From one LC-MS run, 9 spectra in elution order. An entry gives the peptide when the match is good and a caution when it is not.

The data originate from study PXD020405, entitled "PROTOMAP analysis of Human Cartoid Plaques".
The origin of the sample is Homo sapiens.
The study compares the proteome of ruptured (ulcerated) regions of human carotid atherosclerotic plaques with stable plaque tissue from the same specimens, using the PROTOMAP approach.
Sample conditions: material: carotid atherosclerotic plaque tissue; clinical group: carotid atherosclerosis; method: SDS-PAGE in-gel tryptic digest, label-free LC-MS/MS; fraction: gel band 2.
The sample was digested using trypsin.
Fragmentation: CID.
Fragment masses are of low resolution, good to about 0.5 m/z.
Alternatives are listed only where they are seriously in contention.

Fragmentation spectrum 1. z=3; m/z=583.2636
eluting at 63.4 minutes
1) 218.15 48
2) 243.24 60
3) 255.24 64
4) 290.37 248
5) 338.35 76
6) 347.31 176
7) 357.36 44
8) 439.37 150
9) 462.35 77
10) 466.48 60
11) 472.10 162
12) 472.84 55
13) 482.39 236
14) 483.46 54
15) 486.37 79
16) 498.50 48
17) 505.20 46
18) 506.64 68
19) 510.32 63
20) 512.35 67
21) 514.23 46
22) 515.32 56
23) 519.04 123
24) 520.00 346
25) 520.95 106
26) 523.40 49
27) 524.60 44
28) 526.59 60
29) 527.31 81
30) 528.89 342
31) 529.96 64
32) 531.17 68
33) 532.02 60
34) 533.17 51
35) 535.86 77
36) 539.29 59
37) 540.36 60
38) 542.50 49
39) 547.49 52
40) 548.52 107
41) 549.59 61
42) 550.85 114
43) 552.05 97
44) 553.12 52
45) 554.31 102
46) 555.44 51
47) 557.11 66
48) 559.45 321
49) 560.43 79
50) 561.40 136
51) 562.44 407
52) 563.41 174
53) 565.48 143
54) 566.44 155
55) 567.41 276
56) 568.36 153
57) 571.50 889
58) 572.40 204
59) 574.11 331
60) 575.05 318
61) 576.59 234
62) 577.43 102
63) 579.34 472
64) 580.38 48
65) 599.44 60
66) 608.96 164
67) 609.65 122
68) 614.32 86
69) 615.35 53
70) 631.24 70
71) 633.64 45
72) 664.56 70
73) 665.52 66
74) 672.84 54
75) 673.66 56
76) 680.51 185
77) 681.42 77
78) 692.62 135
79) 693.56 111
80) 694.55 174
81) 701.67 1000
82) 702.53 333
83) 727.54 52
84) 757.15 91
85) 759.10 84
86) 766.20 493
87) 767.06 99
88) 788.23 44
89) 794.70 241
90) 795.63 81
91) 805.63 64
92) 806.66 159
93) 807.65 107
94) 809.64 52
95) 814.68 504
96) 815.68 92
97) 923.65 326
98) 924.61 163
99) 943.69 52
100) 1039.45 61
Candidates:
* C[Carbamidomethyl]GEGQVC[Propionamide]HNLPGSYR	0.75
Fragment annotation: y2 = 338.35 | y4 = 482.39 | y5 = 579.34 | y5²⁺ = 290.37 | y7 = 806.66 | y8 = 943.69 | y9²⁺ = 559.45 | y10²⁺ = 608.96 | y12²⁺ = 701.67 | y13²⁺ = 766.20 | y14²⁺ = 794.70 | b2 = 218.15 | b3 = 347.31 | b6 = 631.24 | b8²⁺ = 472.10 | b9²⁺ = 528.89 | y5-H2O = 561.40 | y13-H2O²⁺ = 757.15 | b5-NH3 = 515.32 | b6-NH3 = 614.32 | b9-H2O²⁺ = 520.00 | b10-H2O²⁺ = 576.59 | y6 or y12-H2O²⁺ = 692.62 | y4 iso1 = 483.46 | y5 iso1 = 580.38 | y7 iso1 = 807.65

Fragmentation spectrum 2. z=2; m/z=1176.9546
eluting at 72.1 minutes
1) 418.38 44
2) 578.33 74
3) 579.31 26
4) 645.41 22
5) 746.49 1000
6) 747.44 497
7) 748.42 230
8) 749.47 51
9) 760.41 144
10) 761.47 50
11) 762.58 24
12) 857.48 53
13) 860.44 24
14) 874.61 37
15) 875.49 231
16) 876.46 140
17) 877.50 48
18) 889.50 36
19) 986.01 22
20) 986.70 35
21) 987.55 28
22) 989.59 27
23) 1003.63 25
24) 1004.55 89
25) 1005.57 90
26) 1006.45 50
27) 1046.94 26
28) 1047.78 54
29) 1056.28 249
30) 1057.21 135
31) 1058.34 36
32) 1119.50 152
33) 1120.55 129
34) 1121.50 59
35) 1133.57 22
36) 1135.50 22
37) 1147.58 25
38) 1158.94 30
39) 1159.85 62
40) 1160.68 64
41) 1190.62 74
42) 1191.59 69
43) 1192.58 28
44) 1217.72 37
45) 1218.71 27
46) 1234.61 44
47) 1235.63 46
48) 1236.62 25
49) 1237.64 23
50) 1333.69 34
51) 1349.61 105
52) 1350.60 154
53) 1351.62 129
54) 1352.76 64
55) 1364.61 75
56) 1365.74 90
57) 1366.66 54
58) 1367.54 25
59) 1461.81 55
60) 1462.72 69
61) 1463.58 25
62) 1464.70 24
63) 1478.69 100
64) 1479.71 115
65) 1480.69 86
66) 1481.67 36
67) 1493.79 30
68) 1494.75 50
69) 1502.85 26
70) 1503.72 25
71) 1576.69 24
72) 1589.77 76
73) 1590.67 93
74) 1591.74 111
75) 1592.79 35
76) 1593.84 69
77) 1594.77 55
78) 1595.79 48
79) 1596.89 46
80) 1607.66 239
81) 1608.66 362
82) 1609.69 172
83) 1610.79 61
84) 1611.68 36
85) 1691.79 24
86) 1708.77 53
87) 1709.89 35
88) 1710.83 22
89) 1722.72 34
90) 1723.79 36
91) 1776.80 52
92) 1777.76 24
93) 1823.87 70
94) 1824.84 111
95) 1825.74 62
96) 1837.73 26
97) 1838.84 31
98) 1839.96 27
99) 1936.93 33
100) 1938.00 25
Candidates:
* LEC[Carbamidomethyl]ID[Methyl]NDEC[Carbamidomethyl]ADEEPAC[Carbamidomethyl]EGGR	0.60
* LE[Methyl]C[Carbamidomethyl]IDNDEC[Carbamidomethyl]ADEEPAC[Carbamidomethyl]EGGR	0.25
Protein's organism: Homo sapiens
Fragment annotation, taking the likeliest candidate: y4 = 418.38 | y5 = 578.33 | y7 = 746.49 | y8 = 875.49 | y9 = 1004.55 | y10 = 1119.50 | y11 = 1190.62 | y12 = 1350.60 | y13 = 1479.71 | y15 = 1708.77 | y16 = 1837.73 | y18²⁺ = 1056.28 | b5 = 645.41 | b7 = 874.61 | b8 = 1003.63 | b10 = 1234.61 | b11 = 1349.61 | b12 = 1478.69 | b13 = 1607.66 | y12-NH3 = 1333.69 | y13-NH3 = 1462.72 | y14-H2O = 1576.69 | y15-NH3 = 1691.79 | b13-H2O = 1589.77 | b13-NH3 = 1590.67 | a9 = 1135.50 | y5 iso1 = 579.31 | y7 iso1 = 747.44 | y8 iso1 = 876.46 | y11 iso1 = 1191.59 | y12 iso1 = 1351.62 | y13-NH3 iso1 = 1463.58 | y13 iso1 = 1480.69 | b13-NH3 iso1 = 1591.74 | y15 iso1 = 1709.89 | y16 iso1 = 1838.84

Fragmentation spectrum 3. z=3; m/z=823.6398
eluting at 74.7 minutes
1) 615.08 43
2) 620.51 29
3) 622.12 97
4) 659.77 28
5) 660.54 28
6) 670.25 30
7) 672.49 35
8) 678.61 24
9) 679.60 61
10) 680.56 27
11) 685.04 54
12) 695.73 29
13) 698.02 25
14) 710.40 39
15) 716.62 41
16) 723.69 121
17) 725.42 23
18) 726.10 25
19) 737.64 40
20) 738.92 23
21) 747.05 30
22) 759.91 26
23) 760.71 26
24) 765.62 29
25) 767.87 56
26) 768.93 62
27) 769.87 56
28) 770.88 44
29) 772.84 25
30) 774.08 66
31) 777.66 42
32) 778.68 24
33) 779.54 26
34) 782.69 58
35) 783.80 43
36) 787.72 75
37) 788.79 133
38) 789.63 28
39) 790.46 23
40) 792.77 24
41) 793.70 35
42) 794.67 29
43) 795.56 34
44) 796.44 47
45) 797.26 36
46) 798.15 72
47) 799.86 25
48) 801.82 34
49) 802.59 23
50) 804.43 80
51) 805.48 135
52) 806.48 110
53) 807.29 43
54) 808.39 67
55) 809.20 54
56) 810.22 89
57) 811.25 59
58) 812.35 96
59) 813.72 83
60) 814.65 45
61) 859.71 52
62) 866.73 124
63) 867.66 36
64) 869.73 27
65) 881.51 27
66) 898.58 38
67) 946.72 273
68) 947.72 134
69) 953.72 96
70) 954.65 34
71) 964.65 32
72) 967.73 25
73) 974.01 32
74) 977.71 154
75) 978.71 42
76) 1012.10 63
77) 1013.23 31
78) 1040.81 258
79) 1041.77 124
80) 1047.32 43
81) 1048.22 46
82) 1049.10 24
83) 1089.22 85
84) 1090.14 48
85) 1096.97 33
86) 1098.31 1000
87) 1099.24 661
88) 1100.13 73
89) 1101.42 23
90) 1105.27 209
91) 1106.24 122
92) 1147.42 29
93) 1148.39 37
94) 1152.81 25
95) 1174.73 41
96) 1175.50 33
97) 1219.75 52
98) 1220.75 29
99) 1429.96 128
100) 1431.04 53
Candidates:
* C[Carbamidomethyl]VNGM[Oxidation]C[Carbamidomethyl]VC[Carbamidomethyl]DDGYTGEDC[Propionamide]RDR	0.35
Fragment annotation: y10²⁺ = 622.12 | y14²⁺ = 866.73 | y15²⁺ = 946.72 | y18²⁺ = 1105.27

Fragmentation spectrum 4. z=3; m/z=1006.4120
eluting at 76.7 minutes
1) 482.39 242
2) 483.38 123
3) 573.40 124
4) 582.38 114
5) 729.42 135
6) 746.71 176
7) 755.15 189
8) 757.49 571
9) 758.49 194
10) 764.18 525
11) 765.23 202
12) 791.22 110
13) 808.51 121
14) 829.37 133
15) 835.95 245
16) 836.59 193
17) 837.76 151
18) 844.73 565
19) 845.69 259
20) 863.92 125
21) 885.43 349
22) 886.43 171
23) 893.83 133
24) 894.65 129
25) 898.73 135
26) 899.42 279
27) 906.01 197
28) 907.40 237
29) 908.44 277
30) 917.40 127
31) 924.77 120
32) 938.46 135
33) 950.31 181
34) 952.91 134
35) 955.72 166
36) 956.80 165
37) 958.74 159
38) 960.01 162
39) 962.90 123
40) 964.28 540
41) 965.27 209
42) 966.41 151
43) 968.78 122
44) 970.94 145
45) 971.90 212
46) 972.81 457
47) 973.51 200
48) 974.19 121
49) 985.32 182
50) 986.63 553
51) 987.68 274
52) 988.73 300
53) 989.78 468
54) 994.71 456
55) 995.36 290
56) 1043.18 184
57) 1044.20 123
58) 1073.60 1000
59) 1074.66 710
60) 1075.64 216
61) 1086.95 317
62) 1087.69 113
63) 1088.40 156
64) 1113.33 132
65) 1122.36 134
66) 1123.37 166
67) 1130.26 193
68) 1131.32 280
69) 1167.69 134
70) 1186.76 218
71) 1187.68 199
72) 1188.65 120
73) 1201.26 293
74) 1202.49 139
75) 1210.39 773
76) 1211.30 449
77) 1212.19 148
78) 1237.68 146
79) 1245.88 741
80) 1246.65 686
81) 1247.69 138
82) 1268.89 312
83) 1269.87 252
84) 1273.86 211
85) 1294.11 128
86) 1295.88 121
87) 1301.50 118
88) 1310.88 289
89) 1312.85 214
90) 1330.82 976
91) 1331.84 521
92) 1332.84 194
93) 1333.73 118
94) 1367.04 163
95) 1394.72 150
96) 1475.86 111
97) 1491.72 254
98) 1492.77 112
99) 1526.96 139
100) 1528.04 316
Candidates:
* LGNNEAC[Carbamidomethyl]SSC[Propionamide]HC[Carbamidomethyl]SPVGSLSTQC[Carbamidomethyl]DSYGR	0.70
Fragment annotation: y4 = 482.39 | y6 = 757.49 | y7 = 885.43 | y8 = 986.63 | y9 = 1073.60 | y10 = 1186.76 | y11 = 1273.86 | y12 = 1330.82 | y14 = 1526.96 | y14²⁺ = 764.18 | y18²⁺ = 1043.18 | y19²⁺ = 1086.95 | y20²⁺ = 1130.26 | y21²⁺ = 1210.39 | y22²⁺ = 1245.88 | b13 = 1491.72 | b13²⁺ = 746.71 | b15²⁺ = 844.73 | b21²⁺ = 1131.32 | b23²⁺ = 1268.89 | b6-NH3 = 582.38 | b18-H2O²⁺ = 964.28 | y6 iso1 = 758.49 | y7 iso1 = 886.43 | y8 iso1 = 987.68 | y9 iso1 = 1074.66 | y10 iso1 = 1187.68 | y12 iso1 = 1331.84 | b13 iso1 = 1492.77

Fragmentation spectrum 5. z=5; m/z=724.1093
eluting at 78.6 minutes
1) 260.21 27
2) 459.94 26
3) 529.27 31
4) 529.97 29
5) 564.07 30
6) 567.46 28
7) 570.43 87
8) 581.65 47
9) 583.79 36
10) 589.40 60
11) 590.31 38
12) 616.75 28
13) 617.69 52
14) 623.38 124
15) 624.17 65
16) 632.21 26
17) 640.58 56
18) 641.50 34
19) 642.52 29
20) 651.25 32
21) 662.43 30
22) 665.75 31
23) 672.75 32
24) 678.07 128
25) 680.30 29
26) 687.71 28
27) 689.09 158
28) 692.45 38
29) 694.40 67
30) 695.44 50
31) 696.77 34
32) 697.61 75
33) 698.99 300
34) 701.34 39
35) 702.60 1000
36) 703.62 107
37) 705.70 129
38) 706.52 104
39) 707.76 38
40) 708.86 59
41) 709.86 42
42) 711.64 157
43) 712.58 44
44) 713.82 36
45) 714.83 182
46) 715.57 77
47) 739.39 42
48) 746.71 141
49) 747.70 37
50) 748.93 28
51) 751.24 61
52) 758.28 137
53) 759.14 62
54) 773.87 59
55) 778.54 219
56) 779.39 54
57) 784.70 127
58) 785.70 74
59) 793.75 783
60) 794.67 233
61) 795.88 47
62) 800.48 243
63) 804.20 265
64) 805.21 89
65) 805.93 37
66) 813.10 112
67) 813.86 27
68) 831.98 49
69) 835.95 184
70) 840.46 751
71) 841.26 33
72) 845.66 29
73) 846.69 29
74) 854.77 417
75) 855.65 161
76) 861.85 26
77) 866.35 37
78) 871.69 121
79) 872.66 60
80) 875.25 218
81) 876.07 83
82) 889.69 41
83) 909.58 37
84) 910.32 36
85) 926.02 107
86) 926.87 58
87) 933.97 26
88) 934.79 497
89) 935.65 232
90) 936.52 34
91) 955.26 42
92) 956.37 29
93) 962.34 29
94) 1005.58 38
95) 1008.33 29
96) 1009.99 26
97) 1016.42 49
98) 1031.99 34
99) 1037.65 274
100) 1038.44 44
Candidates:
* C[Carbamidomethyl]VC[Carbamidomethyl]SPGYQLHPSQAYC[Carbamidomethyl]TDDN[Deamidated]EC[Carbamidomethyl]LRDPC[Carbamidomethyl]KGK	0.60
* C[Carbamidomethyl]VC[Carbamidomethyl]SPGYQ[Deamidated]LHPSQAYC[Carbamidomethyl]TDDNEC[Carbamidomethyl]LRDPC[Carbamidomethyl]KGK	0.05
Fragment annotation, taking the likeliest candidate: y5 = 589.40 | y14²⁺ = 854.77 | y15²⁺ = 934.79 | y16³⁺ = 678.07 | b2 = 260.21 | b13²⁺ = 758.28 | b14²⁺ = 793.75 | b15²⁺ = 875.25

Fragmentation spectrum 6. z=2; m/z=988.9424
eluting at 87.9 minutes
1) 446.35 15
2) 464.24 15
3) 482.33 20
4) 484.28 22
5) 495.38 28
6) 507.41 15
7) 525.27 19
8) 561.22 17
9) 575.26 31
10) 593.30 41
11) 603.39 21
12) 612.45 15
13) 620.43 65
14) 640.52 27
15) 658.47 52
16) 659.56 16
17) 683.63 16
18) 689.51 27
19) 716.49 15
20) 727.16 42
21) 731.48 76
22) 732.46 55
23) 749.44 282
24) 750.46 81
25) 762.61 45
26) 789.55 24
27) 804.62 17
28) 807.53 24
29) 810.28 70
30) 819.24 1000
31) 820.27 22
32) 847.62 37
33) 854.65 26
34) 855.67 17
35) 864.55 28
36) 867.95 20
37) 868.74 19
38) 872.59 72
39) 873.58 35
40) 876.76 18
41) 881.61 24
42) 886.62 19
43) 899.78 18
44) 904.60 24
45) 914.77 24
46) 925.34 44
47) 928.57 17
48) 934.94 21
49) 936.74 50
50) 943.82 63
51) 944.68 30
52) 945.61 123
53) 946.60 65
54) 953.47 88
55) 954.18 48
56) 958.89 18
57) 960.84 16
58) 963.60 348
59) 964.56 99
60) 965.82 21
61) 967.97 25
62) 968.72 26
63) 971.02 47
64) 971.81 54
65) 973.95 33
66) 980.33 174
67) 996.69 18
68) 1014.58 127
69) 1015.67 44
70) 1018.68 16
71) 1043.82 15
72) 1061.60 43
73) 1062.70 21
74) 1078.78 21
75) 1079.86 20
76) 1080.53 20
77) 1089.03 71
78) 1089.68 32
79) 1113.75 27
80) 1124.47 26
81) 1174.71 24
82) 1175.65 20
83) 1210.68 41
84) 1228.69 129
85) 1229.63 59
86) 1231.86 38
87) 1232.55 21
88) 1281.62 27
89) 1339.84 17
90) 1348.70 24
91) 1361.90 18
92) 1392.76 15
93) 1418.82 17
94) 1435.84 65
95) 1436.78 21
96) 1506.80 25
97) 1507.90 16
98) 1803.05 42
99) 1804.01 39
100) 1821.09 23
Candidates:
* AGPDLASC[Propionamide]LDVDEC[Carbamidomethyl]RER	0.75
Fragment annotation: y4 = 620.43 | y5 = 749.44 | y6 = 864.55 | y7 = 963.60 | y12²⁺ = 762.61 | y13²⁺ = 819.24 | y16²⁺ = 953.47 | b7 = 612.45 | b10 = 1014.58 | b11 = 1113.75 | b12 = 1228.69 | y4-NH3 = 603.39 | y5-H2O = 731.48 | y7-H2O = 945.61 | y8-NH3 = 1061.60 | y9-NH3 = 1174.71 | y10-NH3 = 1348.70 | y12-NH3 = 1506.80 | b6-H2O = 507.41 | b9-H2O = 881.61 | b12-H2O = 1210.68 | p-H2O²⁺ = 980.33 | y5 iso1 = 750.46 | y7 iso1 = 964.56 | b10 iso1 = 1015.67 | y8-NH3 iso1 = 1062.70 | y9-NH3 iso1 = 1175.65 | b12 iso1 = 1229.63 | y12-NH3 iso1 = 1507.90

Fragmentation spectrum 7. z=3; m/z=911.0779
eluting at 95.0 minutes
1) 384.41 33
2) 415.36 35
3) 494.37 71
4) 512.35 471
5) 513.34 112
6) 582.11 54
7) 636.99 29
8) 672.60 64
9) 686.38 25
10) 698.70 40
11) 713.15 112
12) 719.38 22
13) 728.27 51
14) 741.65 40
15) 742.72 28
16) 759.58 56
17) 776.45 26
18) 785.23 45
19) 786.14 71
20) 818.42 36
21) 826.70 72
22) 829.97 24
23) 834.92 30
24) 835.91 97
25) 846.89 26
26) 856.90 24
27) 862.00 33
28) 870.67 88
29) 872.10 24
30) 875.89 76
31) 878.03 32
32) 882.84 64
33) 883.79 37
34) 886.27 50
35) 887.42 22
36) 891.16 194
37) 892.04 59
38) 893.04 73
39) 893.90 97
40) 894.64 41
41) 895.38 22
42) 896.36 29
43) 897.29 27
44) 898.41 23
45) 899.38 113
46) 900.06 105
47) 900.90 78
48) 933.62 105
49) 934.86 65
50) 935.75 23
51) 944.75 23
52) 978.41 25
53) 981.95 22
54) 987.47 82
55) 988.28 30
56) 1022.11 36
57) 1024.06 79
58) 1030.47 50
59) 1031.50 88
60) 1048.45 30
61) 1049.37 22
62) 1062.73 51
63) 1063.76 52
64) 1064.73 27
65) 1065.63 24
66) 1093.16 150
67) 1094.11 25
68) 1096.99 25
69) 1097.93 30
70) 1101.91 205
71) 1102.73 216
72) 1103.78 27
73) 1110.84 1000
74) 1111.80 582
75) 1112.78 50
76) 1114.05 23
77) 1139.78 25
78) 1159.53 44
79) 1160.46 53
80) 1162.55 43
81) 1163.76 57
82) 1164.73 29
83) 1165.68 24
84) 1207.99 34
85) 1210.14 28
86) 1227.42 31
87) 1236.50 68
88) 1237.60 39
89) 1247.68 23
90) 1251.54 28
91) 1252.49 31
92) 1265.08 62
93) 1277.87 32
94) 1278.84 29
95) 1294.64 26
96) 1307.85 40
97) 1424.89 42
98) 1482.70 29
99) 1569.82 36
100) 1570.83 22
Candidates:
* GRVPAGQSYFVDFGSTEC[Propionamide]SC[Carbamidomethyl]PPGGGK	0.75
Fragment annotation: y5 = 415.36 | y6 = 512.35 | y9 = 933.62 | y23²⁺ = 1210.14 | b11 = 1162.55 | b13²⁺ = 713.15 | b17²⁺ = 900.06 | b20²⁺ = 1110.84 | b17-H2O²⁺ = 891.16 | b9-NH3 or y17-H2O²⁺ = 899.38 | b20-H2O²⁺ or b20-NH3²⁺ = 1101.91 | y6 iso1 = 513.34

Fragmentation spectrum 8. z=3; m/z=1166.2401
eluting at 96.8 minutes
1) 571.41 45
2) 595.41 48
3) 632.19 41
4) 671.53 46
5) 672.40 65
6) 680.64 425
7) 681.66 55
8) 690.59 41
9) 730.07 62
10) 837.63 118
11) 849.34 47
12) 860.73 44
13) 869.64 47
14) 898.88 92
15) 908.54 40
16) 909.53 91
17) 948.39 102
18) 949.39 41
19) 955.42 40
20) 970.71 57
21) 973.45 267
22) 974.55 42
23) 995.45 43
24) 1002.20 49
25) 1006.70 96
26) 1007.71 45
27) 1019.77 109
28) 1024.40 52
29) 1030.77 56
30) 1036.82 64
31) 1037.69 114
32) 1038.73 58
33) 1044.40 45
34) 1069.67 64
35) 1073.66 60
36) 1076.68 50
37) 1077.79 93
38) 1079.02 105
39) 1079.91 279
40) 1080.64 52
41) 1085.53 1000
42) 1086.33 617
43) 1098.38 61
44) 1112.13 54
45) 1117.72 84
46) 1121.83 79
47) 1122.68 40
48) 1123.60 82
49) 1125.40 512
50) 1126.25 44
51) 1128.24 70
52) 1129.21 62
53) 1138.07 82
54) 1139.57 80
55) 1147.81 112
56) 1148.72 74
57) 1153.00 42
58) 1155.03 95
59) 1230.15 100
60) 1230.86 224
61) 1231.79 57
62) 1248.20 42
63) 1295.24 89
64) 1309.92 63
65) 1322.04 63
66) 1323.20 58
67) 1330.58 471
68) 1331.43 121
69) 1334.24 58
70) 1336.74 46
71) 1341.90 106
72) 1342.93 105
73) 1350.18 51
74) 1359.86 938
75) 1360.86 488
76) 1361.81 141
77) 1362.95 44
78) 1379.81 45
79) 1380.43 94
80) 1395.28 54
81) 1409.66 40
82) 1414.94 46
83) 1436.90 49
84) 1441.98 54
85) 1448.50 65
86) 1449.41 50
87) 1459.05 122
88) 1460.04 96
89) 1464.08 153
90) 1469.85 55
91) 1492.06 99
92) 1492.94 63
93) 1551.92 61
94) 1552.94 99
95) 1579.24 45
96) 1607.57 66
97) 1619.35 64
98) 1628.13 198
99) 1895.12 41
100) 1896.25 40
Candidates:
* IEPSSSHVAEGQTLDLN[Deamidated]C[Carbamidomethyl]VVPGQAHAQVTWHK	0.85
PTMs: deamidation on N17 and carbamidomethylation on C18; Precursor mass error: +4.1 ppm; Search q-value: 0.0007; Protein's organism: Homo sapiens; Residues the ladder does not order: I1-E2, P3-H7, G11-L14, L16-V19, P21-Q23, A26-V28, T29-W30, H31-K32
Fragment annotation: y4 = 571.41 | y7 = 869.64 | y8 = 1006.70 | y9 = 1077.79 | y12 = 1359.86 | y12²⁺ = 680.64 | y13 = 1459.05 | y17²⁺ = 973.45 | y22²⁺ = 1230.86 | y23²⁺ = 1295.24 | y24²⁺ = 1330.58 | y25²⁺ = 1380.43 | y30²⁺ = 1628.13 | b8 = 837.63 | b9 = 908.54 | b10 = 1037.69 | b14 = 1436.90 | b15 = 1551.92 | b20²⁺ = 1069.67 | b28²⁺ = 1464.08 | b30²⁺ = 1607.57 | b11-H2O = 1076.68 | y8 iso1 = 1007.71 | b10 iso1 = 1038.73 | y12 iso1 = 1360.86 | y13 iso1 = 1460.04

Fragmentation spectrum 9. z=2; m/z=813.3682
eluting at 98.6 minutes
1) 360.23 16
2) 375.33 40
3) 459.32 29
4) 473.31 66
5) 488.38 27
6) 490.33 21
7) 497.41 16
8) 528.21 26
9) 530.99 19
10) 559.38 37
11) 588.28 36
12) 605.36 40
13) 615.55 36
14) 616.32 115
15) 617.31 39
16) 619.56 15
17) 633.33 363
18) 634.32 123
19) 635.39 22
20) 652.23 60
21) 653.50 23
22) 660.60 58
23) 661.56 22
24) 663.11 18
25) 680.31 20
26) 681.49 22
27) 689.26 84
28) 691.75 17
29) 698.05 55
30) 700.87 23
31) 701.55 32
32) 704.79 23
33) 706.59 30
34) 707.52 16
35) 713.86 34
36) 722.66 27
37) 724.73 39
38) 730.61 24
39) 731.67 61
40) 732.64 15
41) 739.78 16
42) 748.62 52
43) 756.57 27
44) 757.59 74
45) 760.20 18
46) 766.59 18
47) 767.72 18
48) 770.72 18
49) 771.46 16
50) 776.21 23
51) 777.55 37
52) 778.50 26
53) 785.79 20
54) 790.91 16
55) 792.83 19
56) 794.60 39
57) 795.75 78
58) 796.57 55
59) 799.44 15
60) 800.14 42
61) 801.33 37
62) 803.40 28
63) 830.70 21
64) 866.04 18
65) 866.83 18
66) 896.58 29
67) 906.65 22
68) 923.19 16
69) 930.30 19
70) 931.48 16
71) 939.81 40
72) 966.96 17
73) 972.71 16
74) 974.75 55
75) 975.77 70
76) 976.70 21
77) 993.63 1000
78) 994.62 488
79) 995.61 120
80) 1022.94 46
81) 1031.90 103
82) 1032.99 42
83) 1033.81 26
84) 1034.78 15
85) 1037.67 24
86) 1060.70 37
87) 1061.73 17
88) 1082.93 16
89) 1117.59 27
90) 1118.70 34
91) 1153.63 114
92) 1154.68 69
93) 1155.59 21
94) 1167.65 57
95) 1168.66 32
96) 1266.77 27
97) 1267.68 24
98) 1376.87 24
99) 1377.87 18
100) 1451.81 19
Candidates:
* GC[Propionamide]QLC[Carbamidomethyl]PPFGSEGFR	0.75
Fragment annotation: y8 = 896.58 | y9 = 993.63 | y10 = 1153.63 | y11 = 1266.77 | b4 = 473.31 | b5 = 633.33 | b10 = 1118.70 | y4-H2O = 490.33 | y12-H2O²⁺ = 689.26 | b5-NH3 = 616.32 | a5 = 605.36 | b5-NH3 iso1 = 617.31 | b5 iso1 = 634.32 | y9 iso1 = 994.62 | y10 iso1 = 1154.68 | y11 iso1 = 1267.68